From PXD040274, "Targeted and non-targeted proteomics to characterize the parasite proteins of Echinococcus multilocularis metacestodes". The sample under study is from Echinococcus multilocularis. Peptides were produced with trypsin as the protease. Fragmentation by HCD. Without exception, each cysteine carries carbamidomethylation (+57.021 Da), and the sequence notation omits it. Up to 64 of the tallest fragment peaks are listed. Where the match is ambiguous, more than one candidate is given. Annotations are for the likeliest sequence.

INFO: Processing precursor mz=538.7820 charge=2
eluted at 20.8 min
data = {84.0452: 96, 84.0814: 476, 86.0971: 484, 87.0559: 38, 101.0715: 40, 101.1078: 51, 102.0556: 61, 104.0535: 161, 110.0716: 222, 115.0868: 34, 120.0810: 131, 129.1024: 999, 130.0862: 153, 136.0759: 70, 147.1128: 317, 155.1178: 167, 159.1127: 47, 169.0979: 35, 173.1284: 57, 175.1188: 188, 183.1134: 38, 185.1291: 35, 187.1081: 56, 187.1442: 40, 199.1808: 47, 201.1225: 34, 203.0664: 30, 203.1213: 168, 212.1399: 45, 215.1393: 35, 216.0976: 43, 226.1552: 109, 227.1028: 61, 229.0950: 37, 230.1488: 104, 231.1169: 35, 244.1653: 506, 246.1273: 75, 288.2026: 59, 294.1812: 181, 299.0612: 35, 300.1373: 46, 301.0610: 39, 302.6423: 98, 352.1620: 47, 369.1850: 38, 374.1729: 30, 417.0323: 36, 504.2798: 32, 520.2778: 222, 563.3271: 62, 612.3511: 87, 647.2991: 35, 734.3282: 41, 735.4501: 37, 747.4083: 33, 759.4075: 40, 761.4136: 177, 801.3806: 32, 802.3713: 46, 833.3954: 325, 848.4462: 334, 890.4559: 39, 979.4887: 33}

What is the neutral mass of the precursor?
1075.549 Da, the result of (m/z minus 1.00728) times 2.

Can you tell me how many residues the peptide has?
A total of 9 residues.

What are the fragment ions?
| m/z | ion |
|---|---|
| 147.1128 | y1 +K |
| 244.1653 | y2 +P |
| 612.3511 | y5 +PRD |
| 759.4075 | y6 +F |
| 890.4559 | y7 +M |
| 187.1081 | b2 +VS |
| 833.3954 | b7 |
| 129.1024 | y1-H2O |
| 130.0862 | y1-NH3 |
| 226.1552 | y2-H2O |
| 169.0979 | b2-H2O |
| 300.1373 | b3-H2O |
| 159.1127 | a2 |
| 369.1850 | internal PRD |
| 84.0814 | imm. K-NH3 |
| 101.1078 | imm. K |
| 104.0535 | imm. M |
| 120.0810 | imm. F |

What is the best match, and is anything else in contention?
VSMFPRDPK (0.99)

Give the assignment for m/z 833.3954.
At m/z 833.3954 the ion is b7, which denotes the first 7 residues (VSMFPRD), charge 1+.